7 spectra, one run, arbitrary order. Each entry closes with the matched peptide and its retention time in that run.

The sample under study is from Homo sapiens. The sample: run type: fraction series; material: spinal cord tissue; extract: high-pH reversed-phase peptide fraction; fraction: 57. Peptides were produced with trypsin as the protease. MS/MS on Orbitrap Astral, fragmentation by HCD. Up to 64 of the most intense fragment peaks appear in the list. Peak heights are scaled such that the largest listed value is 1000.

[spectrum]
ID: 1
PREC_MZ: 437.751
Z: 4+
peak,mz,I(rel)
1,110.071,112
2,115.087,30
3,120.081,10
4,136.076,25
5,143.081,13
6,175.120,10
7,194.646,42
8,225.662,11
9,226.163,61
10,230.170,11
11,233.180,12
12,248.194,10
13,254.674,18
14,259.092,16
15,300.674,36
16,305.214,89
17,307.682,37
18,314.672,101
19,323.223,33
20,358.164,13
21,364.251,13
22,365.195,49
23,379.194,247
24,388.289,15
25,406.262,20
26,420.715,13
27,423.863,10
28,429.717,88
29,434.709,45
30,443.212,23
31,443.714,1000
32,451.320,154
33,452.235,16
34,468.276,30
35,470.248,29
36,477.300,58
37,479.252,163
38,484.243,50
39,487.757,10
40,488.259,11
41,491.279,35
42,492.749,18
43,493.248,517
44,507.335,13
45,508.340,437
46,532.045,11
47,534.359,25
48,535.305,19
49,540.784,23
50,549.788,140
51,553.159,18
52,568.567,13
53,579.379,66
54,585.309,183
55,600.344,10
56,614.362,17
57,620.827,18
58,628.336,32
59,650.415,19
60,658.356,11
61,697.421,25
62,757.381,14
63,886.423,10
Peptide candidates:
1) [+304.2071]-AN[+0.9840]HEEVLAAGK[+304.2071] (98%)
Peak assignments: H immonium = 110.071; AA-CO internal = 115.087; AA internal = 143.081; y1 2+ = 226.163; y2 2+ = 254.674; EE internal = 259.092; cleaved tag = 305.214; b3 2+ = 314.672; b4 2+ = 379.194; b5-H2O 2+ = 434.709; b5 2+ = 443.714; y1 = 451.320; b6-H2O 2+ = 484.243; b2 = 491.279; b6 2+ = 493.248; y2 = 508.340; b7-H2O 2+ = 540.784; b7 2+ = 549.788; y3 = 579.379; b8 2+ = 585.309; a3 = 600.344; b9 2+ = 620.827; b3 = 628.336; y4 = 650.415; b4 = 757.381; b5 = 886.423
RT (min): 2.7

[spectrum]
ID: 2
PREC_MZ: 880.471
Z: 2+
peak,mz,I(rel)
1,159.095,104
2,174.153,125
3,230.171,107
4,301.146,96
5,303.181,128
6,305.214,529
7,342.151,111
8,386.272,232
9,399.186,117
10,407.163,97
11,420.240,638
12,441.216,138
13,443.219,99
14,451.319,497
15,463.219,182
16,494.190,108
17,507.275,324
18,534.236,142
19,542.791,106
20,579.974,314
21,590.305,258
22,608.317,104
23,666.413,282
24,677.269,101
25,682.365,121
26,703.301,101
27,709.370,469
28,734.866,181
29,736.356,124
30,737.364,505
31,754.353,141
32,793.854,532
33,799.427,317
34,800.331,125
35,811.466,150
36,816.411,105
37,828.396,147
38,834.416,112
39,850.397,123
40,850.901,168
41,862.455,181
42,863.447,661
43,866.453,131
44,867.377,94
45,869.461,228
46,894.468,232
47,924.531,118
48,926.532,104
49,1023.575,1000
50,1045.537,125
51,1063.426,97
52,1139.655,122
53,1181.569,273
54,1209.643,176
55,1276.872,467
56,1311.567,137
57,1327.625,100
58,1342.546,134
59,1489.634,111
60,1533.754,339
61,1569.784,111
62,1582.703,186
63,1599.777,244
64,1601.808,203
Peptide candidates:
1) [+304.2071]-DSTEPPYSQK[+304.2071] (99%)
Peak assignments: cleaved tag = 305.214; b1 = 420.240; y1 = 451.319; b2 = 507.275; b3-H2O = 590.305; b3 = 608.317; y3 = 666.413; a4 = 709.370; b4 = 737.364; y4-H2O = 811.466; b5-H2O = 816.411; b5 = 834.416; y5 = 926.532; y6 = 1023.575; b8 = 1181.569
RT (min): 2.5

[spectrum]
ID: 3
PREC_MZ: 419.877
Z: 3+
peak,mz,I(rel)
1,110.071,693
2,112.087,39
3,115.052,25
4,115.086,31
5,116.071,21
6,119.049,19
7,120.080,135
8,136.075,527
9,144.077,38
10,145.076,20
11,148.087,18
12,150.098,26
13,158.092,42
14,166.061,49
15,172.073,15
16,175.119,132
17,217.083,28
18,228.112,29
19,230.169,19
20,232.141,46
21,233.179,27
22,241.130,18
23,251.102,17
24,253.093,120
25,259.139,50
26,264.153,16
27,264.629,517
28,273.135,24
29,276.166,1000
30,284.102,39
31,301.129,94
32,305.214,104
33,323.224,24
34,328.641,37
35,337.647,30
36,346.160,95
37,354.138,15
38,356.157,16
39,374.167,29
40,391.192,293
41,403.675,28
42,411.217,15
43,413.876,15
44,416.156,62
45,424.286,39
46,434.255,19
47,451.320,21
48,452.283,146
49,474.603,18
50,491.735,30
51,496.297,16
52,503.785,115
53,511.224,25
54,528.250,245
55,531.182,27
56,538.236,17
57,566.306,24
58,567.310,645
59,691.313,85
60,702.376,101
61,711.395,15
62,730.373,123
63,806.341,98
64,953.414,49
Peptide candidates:
1) [+304.2071]-FDYHDTR (99%)
Peak assignments: H immonium = 110.071; R-NH3 immonium = 112.087; F immonium = 120.080; Y immonium = 136.075; y1-NH3 = 158.092; y1 = 175.119; DT internal = 217.083; HD internal = 253.093; y2-NH3 = 259.139; y4 2+ = 264.629; YH-CO internal = 273.135; y2 = 276.166; YH internal = 301.129; cleaved tag = 305.214; y5-NH3 2+ = 337.647; y5 2+ = 346.160; HDT internal = 354.138; y3-NH3 = 374.167; y3 = 391.192; y6 2+ = 403.675; precursor-H2O 3+ = 413.876; DYH internal = 416.156; a1 = 424.286; b1 = 452.283; b5 2+ = 491.735; y4-NH3 = 511.224; y4 = 528.250; DYHD internal = 531.182; b2 = 567.310; y5 = 691.313; a3 = 702.376; b3 = 730.373; y6 = 806.341
RT (min): 1.8

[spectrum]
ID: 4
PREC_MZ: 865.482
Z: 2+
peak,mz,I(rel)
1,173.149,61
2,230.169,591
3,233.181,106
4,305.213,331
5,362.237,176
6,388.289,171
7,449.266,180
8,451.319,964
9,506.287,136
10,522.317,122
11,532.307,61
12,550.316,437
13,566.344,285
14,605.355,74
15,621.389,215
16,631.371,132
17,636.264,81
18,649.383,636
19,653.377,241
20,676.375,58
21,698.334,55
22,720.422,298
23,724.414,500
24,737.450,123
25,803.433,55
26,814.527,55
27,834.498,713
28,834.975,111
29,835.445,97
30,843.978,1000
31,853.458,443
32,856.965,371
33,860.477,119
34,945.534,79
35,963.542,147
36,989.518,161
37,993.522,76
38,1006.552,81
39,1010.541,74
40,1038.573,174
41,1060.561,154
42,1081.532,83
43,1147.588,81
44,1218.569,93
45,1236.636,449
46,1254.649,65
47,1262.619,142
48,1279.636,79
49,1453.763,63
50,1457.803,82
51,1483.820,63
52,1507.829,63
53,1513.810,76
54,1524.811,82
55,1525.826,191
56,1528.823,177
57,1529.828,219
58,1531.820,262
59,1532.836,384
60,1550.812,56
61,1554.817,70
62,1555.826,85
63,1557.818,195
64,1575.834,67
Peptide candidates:
1) [+304.2071]-GSTVAR[+0.9840]EASDK[+304.2071] (90%)
Peak assignments: cleaved tag = 305.213; b1 = 362.237; b2 = 449.266; y1 = 451.319; a3 = 522.317; b3-H2O = 532.307; b3 = 550.316; y2 = 566.344; a4 = 621.389; b4-H2O = 631.371; b4 = 649.383; y3 = 653.377; b5 = 720.422; y4 = 724.414; y5-H2O = 835.445; y5 = 853.458; precursor-NH3 2+ = 856.965; b6-NH3 = 860.477; b7-NH3 = 989.518; y6-NH3 = 993.522; b7 = 1006.552; y6 = 1010.541; b8-NH3 = 1060.561; b9-NH3 = 1147.588; b10-NH3 = 1262.619; b10 = 1279.636
RT (min): 2.1

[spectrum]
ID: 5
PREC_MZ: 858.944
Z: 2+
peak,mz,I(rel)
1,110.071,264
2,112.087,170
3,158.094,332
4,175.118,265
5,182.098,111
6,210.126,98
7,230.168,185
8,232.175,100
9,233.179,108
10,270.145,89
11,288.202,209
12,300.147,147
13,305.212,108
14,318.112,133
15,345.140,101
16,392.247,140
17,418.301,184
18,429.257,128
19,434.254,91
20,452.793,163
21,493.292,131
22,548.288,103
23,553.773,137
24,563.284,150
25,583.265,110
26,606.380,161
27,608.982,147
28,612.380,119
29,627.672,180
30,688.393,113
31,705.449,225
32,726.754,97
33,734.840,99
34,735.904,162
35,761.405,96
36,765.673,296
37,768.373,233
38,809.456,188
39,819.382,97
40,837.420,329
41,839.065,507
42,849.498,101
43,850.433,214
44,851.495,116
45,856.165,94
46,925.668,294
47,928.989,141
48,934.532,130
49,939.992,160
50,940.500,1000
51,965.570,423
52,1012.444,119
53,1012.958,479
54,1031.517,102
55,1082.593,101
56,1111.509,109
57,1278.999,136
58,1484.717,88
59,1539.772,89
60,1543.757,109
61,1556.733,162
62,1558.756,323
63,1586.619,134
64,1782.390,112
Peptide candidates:
1) [+304.2071]-STLVEDYGMELR (99%)
Peak assignments: R-NH3 immonium = 112.087; y1-NH3 = 158.094; y1 = 175.118; y2 = 288.202; cleaved tag = 305.212; b1 = 392.247; b2 = 493.292; y4 = 548.288; b3 = 606.380; b4 = 705.449; y6 = 768.373; precursor-NH3 2+ = 850.433; y8 = 1012.444; y9 = 1111.509
RT (min): 8.4

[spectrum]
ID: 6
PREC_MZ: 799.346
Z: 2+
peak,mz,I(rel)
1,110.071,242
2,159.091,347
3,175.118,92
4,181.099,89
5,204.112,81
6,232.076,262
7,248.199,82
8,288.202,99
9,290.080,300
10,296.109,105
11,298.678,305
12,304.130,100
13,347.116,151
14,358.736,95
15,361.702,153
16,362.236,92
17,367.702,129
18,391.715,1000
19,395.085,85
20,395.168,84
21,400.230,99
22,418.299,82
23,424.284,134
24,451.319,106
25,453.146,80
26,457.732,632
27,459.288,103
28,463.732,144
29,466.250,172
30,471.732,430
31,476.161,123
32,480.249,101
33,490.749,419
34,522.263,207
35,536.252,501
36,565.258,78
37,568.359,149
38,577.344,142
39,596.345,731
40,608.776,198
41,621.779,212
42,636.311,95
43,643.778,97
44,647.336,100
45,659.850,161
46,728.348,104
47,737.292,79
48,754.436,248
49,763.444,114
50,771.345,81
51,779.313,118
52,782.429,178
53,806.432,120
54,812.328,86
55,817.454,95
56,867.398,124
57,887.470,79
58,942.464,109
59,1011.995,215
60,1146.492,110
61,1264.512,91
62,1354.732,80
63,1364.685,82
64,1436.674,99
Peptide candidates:
1) [+304.2071]-GPHWC[+57.0215]EYC[+57.0215]AN (98%)
Peak assignments: H immonium = 110.071; W immonium = 159.091; b1 = 362.236; C[+57.0215]EY internal = 453.146; b2 = 459.288; b5 2+ = 471.732; WC[+57.0215]E internal = 476.161; b6 2+ = 536.252; a3 = 568.359; b3 = 596.345; b7-H2O 2+ = 608.776; a4 = 754.436; b4 = 782.429; b5 = 942.464
RT (min): 2.9

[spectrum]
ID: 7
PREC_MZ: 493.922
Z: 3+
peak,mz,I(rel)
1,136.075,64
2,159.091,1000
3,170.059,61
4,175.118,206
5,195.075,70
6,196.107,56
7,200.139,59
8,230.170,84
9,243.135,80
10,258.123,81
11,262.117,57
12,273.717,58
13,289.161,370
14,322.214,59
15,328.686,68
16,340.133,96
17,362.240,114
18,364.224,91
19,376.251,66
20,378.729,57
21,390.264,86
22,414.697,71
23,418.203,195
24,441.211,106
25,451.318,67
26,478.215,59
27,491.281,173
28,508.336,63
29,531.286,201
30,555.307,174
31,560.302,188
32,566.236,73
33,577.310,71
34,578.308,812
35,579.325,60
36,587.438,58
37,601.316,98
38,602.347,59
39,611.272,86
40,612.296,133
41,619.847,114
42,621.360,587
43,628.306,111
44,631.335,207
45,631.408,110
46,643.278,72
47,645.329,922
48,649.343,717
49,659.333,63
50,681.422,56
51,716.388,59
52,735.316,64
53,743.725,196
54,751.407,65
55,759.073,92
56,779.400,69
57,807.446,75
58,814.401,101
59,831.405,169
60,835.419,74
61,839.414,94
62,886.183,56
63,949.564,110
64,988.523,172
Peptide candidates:
1) [+304.2071]-GESAWNLENR (99%)
Peak assignments: W immonium = 159.091; y1 = 175.118; LE internal = 243.135; AW internal = 258.123; y2 = 289.161; y3 = 418.203; b2 = 491.281; y4 = 531.286; b3-H2O = 560.302; b3 = 578.308; y5-NH3 = 628.306; b4-H2O = 631.335; y5 = 645.329; b4 = 649.343; y6 = 831.405; b5 = 835.419
RT (min): 3.6